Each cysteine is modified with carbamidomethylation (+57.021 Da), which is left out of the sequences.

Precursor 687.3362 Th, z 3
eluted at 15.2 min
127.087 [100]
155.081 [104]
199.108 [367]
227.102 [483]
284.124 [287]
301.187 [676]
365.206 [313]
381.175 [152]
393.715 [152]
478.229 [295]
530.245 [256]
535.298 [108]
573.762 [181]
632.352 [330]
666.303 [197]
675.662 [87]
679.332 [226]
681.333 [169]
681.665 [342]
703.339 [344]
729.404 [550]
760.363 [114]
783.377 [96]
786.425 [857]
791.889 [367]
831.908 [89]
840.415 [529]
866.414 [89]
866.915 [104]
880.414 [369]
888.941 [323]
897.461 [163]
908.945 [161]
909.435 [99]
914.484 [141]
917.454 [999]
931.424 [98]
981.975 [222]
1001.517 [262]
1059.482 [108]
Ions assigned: {"internal GP-28": 127.087, "internal GP": 155.081, "a2": 199.108, "b2": 227.102, "b3": 284.124, "y3": 301.187, "y7(2+)": 365.206, "b4": 381.175, "y8(2+)": 393.715, "b5": 478.229, "y5": 535.298, "y6": 632.352, "y14(2+)": 679.332, "parent-18(3+)": 681.333, "parent-17(3+)": 681.665, "b7": 703.339, "y7": 729.404, "b8": 760.363, "y16-17(2+)": 783.377, "y8": 786.425, "y16(2+)": 791.889, "y17-17(2+)": 831.908, "y17(2+)": 840.415, "b18(2+)": 880.414, "y18(2+)": 888.941, "y9-17": 897.461, "y19-17(2+)": 908.945, "y9": 914.484, "y19(2+)": 917.454, "b10": 931.424, "y20(2+)": 981.975, "y10": 1001.517, "b11": 1059.482}
Proposed sequence: PEGPPPQGGNQSQGPPPHPGK - confident, 99%
Modifications: none
Elemental formula: C89H134N28O29
Calculated monoisotopic mass: 2058.9872 Da
Matched intensity: 91%
Order taken from the database: P6-Q7, G9-N10, P17-H18, P19-K21

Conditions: Recorded for this sample: run type: standard. Precursors were fragmented using HCD. Source: synthetic peptides.